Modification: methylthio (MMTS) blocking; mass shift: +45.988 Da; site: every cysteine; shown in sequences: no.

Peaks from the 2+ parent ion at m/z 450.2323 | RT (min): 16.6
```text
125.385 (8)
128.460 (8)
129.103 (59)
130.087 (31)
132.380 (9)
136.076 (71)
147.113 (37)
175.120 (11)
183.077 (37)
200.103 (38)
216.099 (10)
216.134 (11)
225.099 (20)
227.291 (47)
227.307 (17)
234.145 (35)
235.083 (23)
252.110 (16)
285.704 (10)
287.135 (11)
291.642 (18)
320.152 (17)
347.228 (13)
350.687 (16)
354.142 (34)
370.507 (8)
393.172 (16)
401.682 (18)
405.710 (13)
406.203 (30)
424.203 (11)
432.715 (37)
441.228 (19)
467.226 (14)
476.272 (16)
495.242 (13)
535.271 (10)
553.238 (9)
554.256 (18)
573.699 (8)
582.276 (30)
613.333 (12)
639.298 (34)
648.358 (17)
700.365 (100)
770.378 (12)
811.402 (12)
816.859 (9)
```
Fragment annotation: y6 at 700.365 | y1-H2O at 129.103 | b2 at 200.103 | y1 at 147.113 | b2-NH3 at 183.077 | y2 at 234.145 | int. SHE at 354.142 | y1-NH3 at 130.087 | y7-NH3++ at 406.203 | int. SH at 225.099 | precursor-H2O++ at 441.228 | y4 at 476.272 | y6++ at 350.687 | int. SHEL at 467.226 | y3 at 347.228 | y7-H2O++ at 405.710 | y5 at 613.333 | y7-NH3 at 811.402 | y2-H2O at 216.134 | b3 at 287.135 | int. QS at 216.099 | b5 at 553.238
Hits:
#1 AQSHELSK: 99%
PTMs: none
Monoisotopic mass: 898.4508 Da
Precursor mass error: -0.9 ppm

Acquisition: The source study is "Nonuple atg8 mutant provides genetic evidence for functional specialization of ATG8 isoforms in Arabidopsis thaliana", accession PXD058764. Sample: Arabidopsis thaliana. The study tests whether the nine ATG8 isoforms of Arabidopsis thaliana have specialised functions, using a nonuple atg8 mutant complemented with single isoforms. Proximity labelling proteomics (TurboID fused to ATG8A or ATG8H, with TurboID alone as control) in seedlings under nitrogen starvation or control medium identifies isoform-specific interactors. Sample conditions: strain: Col-0; material: seedlings, 7-day-old; extract: streptavidin pull-down of biotinylated proteins, on-bead trypsin digest. The proteins underwent trypsin digestion. The mass spectrometer used was Orbitrap Exploris 480, with HCD as the fragmentation method.